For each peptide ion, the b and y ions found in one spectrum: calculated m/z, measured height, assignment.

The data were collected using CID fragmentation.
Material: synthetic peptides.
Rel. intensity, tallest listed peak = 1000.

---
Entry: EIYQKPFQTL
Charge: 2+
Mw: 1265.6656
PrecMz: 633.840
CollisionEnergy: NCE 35
masses: [233.150, 243.134, 361.208, 367.216, 406.197, 431.245, 453.740, 508.277, 512.777, 517.769, 534.256, 568.293, 569.319, 605.329, 662.351, 733.424, 759.404, 861.483, 906.472, 1024.546, 1034.531, 1135.578, 1137.630]
heights: [436, 151, 86, 1, 54, 52, 22, 7, 1000, 22, 192, 383, 40, 956, 124, 895, 4, 301, 95, 497, 385, 12, 3]
label: ["y2", "b2", "y3", "y6²⁺", "b3", "y7²⁺", "b7²⁺", "y4", "y8²⁺", "b8²⁺", "b4", "b9²⁺", "y9²⁺", "y5", "b5", "y6", "b6", "y7", "b7", "y8", "b8", "b9", "y9"]

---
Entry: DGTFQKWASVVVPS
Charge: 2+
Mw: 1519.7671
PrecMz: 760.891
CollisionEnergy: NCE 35
masses: [274.103, 302.171, 401.239, 421.172, 432.206, 467.725, 500.308, 511.241, 549.230, 560.775, 587.340, 610.309, 624.343, 658.377, 659.843, 674.867, 677.325, 703.377, 708.370, 844.456, 863.405, 934.442, 972.551, 1021.474, 1100.610, 1120.542, 1219.611, 1247.678, 1318.679, 1405.747]
heights: [1, 86, 31, 5, 1, 4, 10, 8, 27, 169, 28, 916, 25, 32, 934, 6, 29, 5, 112, 7, 14, 60, 11, 30, 7, 158, 263, 1, 1000, 1]
label: ["b3", "y3", "y4", "b4", "b7²⁺", "b8²⁺", "y5", "b9²⁺", "b5", "b10²⁺", "y6", "b11²⁺", "y11²⁺", "y7", "b12²⁺", "y12²⁺", "b6", "y13²⁺", "b13²⁺", "y8", "b7", "b8", "y9", "b9", "y10", "b10", "b11", "y11", "b12", "y13"]

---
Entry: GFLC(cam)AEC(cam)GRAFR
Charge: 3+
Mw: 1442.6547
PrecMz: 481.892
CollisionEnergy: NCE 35
masses: [175.119, 197.116, 205.097, 275.166, 303.677, 318.181, 322.187, 383.693, 393.224, 448.214, 478.212, 483.732, 526.226, 549.249, 549.326, 561.745, 563.748, 606.347, 620.290, 678.292, 693.824, 766.378, 838.322, 895.344, 895.420]
heights: [7, 1, 147, 5, 22, 129, 5, 93, 14, 142, 1, 1, 10, 35, 35, 2, 704, 3, 1000, 13, 2, 2, 2, 1, 1]
label: ["y1", "y3²⁺", "b2", "y4²⁺", "y5²⁺", "b3", "y2", "y6²⁺", "y3", "y7²⁺", "b4", "y8²⁺", "b9²⁺", "b5", "y4", "b10²⁺", "y9²⁺", "y5", "y10²⁺", "b6", "y11²⁺", "y6", "b7", "b8", "y7"]

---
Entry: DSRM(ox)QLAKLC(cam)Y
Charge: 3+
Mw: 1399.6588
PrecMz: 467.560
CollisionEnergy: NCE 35
masses: [180.087, 182.081, 203.066, 253.605, 292.149, 317.634, 327.668, 342.112, 359.167, 374.176, 384.210, 409.695, 448.239, 455.196, 506.203, 521.757, 530.284, 583.291, 599.807, 610.300, 634.261, 643.323, 654.328, 747.345, 767.412, 818.383, 895.471, 946.477]
heights: [3, 269, 17, 30, 7, 118, 18, 70, 36, 667, 47, 114, 70, 93, 40, 65, 153, 163, 86, 1000, 130, 27, 858, 38, 95, 110, 6, 2]
label: ["b3²⁺", "y1", "b2", "b4²⁺", "y4²⁺", "b5²⁺", "y5²⁺", "y2", "b3", "b6²⁺", "y6²⁺", "b7²⁺", "y7²⁺", "y3", "b4", "y8²⁺", "b9²⁺", "y4", "y9²⁺", "b10²⁺", "b5", "y10²⁺", "y5", "b6", "y6", "b7", "y7", "b8"]